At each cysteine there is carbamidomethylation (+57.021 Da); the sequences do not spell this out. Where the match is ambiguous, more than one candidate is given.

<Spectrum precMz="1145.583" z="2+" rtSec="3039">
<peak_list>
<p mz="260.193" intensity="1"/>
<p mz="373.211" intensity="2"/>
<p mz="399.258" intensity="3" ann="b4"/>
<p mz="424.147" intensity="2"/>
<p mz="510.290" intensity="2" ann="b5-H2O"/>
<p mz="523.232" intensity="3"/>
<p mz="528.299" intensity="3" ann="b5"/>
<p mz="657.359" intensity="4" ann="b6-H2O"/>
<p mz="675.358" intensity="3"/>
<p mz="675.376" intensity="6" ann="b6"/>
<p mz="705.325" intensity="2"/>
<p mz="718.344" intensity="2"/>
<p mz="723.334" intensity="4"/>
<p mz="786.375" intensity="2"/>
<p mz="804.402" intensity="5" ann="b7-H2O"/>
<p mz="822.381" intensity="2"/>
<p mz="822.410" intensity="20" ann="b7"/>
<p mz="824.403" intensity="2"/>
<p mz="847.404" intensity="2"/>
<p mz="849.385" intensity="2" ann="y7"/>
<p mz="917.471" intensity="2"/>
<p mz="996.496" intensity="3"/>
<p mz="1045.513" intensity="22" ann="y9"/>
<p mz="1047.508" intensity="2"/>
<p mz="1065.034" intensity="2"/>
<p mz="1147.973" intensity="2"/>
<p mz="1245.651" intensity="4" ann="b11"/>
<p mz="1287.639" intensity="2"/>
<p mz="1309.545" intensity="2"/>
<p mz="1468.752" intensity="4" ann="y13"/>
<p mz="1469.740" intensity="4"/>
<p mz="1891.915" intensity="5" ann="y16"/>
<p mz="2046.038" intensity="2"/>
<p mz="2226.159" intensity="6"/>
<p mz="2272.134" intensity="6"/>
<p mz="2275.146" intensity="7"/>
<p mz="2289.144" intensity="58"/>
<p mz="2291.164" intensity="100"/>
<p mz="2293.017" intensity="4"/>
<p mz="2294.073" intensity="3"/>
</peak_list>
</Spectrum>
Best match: VTVVEFM(+15.99)PNIVPVEDEEISK (0.90)
Mods: oxidation on M7
Explained intensity: 25%
Bonds covered: 6 of 19
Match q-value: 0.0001
Protein: Dihydrolipoyl dehydrogenase (lpdA, A0A3M7TG06)
Taxon: Chryseobacterium nematophagum
Residues whose order the peaks leave open: V1-V4, P8-V11, P12-V13, E14-K20

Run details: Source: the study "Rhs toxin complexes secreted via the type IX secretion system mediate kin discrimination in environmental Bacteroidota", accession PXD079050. Organism: Chryseobacterium nematophagum. Conditions of this sample: material: culture supernatant (secreted proteins); time: overnight culture; extract: TCA precipitation. Protease used: trypsin. What were the spectra measured on? timsTOF HT.